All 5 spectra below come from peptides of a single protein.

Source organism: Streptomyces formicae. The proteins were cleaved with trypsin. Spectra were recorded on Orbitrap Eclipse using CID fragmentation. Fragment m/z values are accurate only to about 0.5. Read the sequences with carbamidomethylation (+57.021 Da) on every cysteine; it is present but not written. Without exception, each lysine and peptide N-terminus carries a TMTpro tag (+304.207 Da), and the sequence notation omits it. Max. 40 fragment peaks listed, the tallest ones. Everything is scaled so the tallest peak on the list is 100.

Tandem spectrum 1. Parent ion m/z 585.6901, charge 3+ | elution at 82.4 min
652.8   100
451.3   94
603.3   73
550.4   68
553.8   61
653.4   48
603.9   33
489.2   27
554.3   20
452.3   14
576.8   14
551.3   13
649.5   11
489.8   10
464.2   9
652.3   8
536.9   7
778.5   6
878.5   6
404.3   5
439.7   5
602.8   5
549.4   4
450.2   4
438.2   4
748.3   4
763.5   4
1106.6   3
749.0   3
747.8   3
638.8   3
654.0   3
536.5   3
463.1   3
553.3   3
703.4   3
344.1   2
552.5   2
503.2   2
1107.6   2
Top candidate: VPYVDVEVVK
Probability correct: 99%
Interpreted peaks:
* 404.3 = b1
* 451.3 = y1
* 452.3 = y1+i
* 489.2 = b6(2+)
* 550.4 = y2
* 551.3 = y2+i
* 553.8 = b7(2+)
* 603.3 = b8(2+)
* 649.5 = y3
* 652.8 = b9(2+)
* 763.5 = b4
* 778.5 = y4
* 878.5 = b5
* 1106.6 = b7
* 1107.6 = b7+i

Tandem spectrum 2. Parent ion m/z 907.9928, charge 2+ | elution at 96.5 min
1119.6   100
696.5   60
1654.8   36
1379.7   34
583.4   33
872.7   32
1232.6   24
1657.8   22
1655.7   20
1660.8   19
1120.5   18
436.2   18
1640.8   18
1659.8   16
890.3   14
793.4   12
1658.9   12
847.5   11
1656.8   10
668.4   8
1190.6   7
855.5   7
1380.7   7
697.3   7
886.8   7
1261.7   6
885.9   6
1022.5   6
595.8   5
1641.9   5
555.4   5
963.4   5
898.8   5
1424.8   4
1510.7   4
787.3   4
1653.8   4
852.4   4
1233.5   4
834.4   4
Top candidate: MFLPGLNLAYTDR
Probability correct: 99%
Interpreted peaks:
* 436.2 = b1
* 555.4 = a2
* 583.4 = b2
* 668.4 = a3
* 696.5 = b3
* 697.3 = b3+i
* 793.4 = b4
* 834.4 = y7-H2O
* 852.4 = y7
* 898.8 = precursor-H2O(2+)
* 963.4 = b6
* 1022.5 = y9
* 1119.6 = y10
* 1120.5 = y10+i
* 1190.6 = b8
* 1232.6 = y11
* 1233.5 = y11+i
* 1261.7 = b9
* 1379.7 = y12
* 1380.7 = y12+i
* 1424.8 = b10
* 1640.8 = b12
* 1641.9 = b12+i

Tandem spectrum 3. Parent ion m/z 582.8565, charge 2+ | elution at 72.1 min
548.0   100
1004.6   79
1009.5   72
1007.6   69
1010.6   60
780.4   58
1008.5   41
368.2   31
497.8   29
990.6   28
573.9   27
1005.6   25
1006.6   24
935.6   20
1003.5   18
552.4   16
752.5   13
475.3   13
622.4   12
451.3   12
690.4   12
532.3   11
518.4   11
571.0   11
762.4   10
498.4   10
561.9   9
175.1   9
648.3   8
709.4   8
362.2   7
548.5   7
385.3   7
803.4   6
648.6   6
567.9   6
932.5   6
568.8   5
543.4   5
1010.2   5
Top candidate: GLFSAPLR
Probability correct: 99%
Interpreted peaks:
* 175.1 = y1
* 362.2 = b1
* 368.2 = y3-NH3
* 385.3 = y3
* 475.3 = b2
* 543.4 = y5
* 573.9 = precursor-H2O(2+)
* 622.4 = b3
* 690.4 = y6
* 709.4 = b4
* 762.4 = b5-H2O
* 780.4 = b5
* 803.4 = y7
* 990.6 = b7

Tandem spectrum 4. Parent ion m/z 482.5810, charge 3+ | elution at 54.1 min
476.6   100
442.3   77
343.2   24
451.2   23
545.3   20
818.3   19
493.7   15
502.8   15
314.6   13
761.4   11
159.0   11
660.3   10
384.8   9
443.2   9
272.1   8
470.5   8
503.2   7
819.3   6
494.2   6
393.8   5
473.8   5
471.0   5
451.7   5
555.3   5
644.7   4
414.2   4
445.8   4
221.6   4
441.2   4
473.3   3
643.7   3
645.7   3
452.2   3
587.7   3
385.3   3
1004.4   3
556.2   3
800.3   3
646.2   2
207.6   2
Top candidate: HWGTDCLPR
Probability correct: 99%
Interpreted peaks:
* 159.0 = imm W
* 221.6 = b1(2+)
* 272.1 = y2
* 314.6 = b2(2+)
* 343.2 = b3(2+)
* 384.8 = b4-H2O(2+)
* 385.3 = y3
* 393.8 = b4(2+)
* 414.2 = a1
* 442.3 = b1
* 443.2 = b1+i
* 451.2 = b5(2+)
* 476.6 = precursor-H2O(3+)
* 493.7 = y8-H2O(2+)
* 502.8 = y8(2+)
* 545.3 = y4
* 587.7 = b7(2+)
* 660.3 = y5
* 761.4 = y6
* 800.3 = y7-H2O
* 818.3 = y7
* 819.3 = y7+i
* 1004.4 = y8

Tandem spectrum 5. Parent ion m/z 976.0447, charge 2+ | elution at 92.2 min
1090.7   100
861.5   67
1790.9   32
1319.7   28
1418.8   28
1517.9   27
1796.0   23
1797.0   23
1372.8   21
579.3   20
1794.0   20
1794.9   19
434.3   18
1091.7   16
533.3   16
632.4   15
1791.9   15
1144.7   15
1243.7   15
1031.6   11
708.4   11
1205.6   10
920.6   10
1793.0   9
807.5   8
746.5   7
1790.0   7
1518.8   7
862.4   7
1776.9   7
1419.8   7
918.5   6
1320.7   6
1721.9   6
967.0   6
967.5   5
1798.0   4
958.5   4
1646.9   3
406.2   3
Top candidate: EVVNDGLLVESGFLR
Probability correct: 99%
Interpreted peaks:
* 406.2 = a1
* 434.3 = b1
* 533.3 = b2
* 579.3 = y5
* 632.4 = b3
* 708.4 = y6
* 746.5 = b4
* 807.5 = y7
* 861.5 = b5
* 862.4 = b5+i
* 918.5 = b6
* 920.6 = y8
* 967.0 = precursor-H2O(2+)
* 1031.6 = b7
* 1090.7 = y10
* 1091.7 = y10+i
* 1144.7 = b8
* 1205.6 = y11
* 1243.7 = b9
* 1319.7 = y12
* 1320.7 = y12+i
* 1372.8 = b10
* 1418.8 = y13
* 1419.8 = y13+i
* 1517.9 = y14
* 1518.8 = y14+i
* 1646.9 = b13-NH3
* 1776.9 = b14

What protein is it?
asparagine synthase (glutamine-hydrolyzing) (KY5_0162c, A0A291Q0G2).

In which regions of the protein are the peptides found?
HWGTDCLPR (109-117), MFLPGLNLAYTDR (493-505), VPYVDVEVVK (516-525), GLFSAPLR (563-570), EVVNDGLLVESGFLR (583-597).

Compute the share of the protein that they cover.
The peptides cover 55 of the 641 residues, i.e. 9%.